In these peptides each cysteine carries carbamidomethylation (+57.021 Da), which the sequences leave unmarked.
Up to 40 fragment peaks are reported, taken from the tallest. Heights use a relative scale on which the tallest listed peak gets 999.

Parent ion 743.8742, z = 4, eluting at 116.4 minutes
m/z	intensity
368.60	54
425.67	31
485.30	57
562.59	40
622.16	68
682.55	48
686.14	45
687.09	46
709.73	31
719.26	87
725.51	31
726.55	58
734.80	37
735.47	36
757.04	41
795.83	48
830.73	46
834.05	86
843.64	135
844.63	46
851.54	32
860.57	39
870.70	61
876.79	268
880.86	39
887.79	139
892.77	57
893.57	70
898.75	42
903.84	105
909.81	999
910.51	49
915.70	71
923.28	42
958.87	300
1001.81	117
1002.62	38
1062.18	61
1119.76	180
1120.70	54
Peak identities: y22^3+ at 909.81 | y23^3+ at 958.87 | y21^3+ at 876.79 | b19^2+ at 1119.76 | y13^2+ at 843.64 | y22-18^3+ or y22-17^3+ at 903.84 | b18^2+ at 1062.18 | y3 at 485.30 | b16^2+ at 923.28 | y6^2+ at 425.67
Call: VFVEDDRLTLVSLNKDYDDLHFYR (prob. 0.99)
Mods: none; Formula: C135H202N34O42; Precursor mass error: -1.3 ppm; Matched intensity: 57%; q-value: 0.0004; Protein: Phage cI-like repressor (NWMN_1921, A0A0H3KDZ7); Order taken from the database: E4-V11, S12-D16, Y17-D18, L20-H21, F22-R24

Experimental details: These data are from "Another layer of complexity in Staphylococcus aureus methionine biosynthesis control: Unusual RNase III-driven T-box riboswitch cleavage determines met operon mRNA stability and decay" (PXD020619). Source organism: Staphylococcus aureus subsp. aureus str. Newman. Protein cleavage by trypsin. Fragmentation technique: CID. Fragments were measured at unit resolution, so match them within 0.5 m/z.